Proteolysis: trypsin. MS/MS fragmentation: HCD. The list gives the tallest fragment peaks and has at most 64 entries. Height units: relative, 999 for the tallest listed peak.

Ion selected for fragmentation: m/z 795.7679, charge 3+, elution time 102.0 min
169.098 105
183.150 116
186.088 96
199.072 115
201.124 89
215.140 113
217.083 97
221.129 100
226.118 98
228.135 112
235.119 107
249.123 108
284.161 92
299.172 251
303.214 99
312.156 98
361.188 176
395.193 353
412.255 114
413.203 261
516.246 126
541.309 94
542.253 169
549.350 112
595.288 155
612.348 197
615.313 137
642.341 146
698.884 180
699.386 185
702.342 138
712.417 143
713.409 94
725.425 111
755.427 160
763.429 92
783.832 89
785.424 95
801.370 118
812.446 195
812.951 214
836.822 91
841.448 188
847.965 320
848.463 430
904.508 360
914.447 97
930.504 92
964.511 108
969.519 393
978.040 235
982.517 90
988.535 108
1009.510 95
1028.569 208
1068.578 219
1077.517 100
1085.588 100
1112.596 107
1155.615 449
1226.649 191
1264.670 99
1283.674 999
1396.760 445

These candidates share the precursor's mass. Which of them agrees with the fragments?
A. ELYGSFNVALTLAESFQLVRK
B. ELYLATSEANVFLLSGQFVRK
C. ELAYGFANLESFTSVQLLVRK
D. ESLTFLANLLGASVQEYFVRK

Answer: D
Ion matches (b and y): 1 for A, 3 for B, 1 for C and 19 for D.

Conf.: 0.99
Annotated peaks:
y11	1283.674
y9	1155.615
y12	1396.760
y15(2+) iso1	848.463
y7	969.519
y16(2+)	904.508
y15(2+)	847.965
b4-18	413.203
int. LAN	299.172
y17(2+)	978.040
y8	1068.578
y14(2+) iso1	812.951
y18(2+)	1028.569
y14(2+)	812.446
y10	1226.649
y6	841.448
y12(2+) iso1	699.386
y12(2+)	698.884
y13(2+)	755.427
y11(2+)	642.341
y5	712.417
b2-18	199.072
int. LANL	412.255
int. LT	215.140
y4	549.350
int. NL	228.135
int. TF	249.123
b10-17	1085.588
int. TF-28	221.129
y2	303.214
b3-18	312.156
b2	217.083
int. AN	186.088
int. SL	201.124